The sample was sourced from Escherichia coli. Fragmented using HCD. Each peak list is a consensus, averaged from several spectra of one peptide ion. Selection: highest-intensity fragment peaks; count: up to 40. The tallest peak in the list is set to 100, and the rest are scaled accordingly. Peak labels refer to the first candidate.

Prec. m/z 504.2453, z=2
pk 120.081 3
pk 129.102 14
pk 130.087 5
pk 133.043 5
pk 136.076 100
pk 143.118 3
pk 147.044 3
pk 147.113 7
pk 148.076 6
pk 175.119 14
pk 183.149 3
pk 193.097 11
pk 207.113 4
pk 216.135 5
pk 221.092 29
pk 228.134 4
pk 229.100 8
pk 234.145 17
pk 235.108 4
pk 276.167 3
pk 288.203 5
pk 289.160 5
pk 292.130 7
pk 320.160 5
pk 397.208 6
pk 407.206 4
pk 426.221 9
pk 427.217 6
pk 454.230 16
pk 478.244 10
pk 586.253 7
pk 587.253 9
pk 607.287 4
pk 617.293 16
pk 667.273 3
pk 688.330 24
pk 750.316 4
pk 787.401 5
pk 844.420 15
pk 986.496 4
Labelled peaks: 147.113: y1 +K; 234.145: y2 +S; 397.208: y3 +Y; 454.230: y4 +G; 617.293: y5 +Y; 688.330: y6 +A; 787.401: y7 +V; 844.420: y8 +G; 221.092: b2 +YG; 320.160: b3 +V; 129.102: y1-H2O; 130.087: y1-NH3; 216.135: y2-H2O; 193.097: a2; 207.113: internal-AY-CO; 228.134: internal-GVA; 235.108: internal-AY; 292.130: internal-AYG; 136.076: immonium Y
Match: YGVAYGYSK, confident, 99%
Mods: none; Elemental formula: C48H66N10O14; Matched intensity: 72%; Protein: PTS system mannose-specific EIID component (manZ, P69805); Location: 164-172; Taxon: Escherichia coli; Order not shown by the fragments: none